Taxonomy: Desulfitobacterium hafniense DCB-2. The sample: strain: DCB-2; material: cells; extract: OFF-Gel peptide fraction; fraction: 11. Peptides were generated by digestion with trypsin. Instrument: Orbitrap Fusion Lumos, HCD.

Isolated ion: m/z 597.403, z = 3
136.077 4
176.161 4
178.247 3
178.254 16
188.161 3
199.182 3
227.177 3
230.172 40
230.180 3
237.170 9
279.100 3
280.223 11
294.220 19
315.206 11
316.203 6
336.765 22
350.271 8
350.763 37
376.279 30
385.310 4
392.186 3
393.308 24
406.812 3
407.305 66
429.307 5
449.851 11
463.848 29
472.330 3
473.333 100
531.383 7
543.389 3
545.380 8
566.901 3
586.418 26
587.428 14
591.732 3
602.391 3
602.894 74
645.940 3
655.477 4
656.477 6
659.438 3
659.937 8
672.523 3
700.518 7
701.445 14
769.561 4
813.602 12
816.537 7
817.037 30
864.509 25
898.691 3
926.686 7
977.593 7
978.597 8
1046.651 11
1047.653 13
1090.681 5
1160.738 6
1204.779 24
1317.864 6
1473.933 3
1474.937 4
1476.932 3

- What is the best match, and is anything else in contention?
  (tmt)-K(tmt)ILIYDLPK(tmt)
Probability: 99%
Runners-up: n/a

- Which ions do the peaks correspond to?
  y2: 473.333
b6^2+: 602.894
b3^2+: 407.305
cleaved tag: 230.172
b2^2+: 350.763
y1: 376.279
b4^2+: 463.848
y3: 586.418
y5: 864.509
b6: 1204.779
b1^2+: 294.220
b1: 587.428
y4: 701.445
b3: 813.602
y2^2+: 237.170
y6 isotope: 978.597
b5^2+: 545.380
b2: 700.518
y6: 977.593
b4: 926.686
b7: 1317.864
y7: 1090.681
immonium Y: 136.077
b7^2+: 659.438
y8^2+: 602.391
int. IL-CO: 199.182
p-NH3^3+: 591.732
int. IL: 227.177
int. IYD: 392.186
int. YD: 279.100
a2: 672.523
a4: 898.691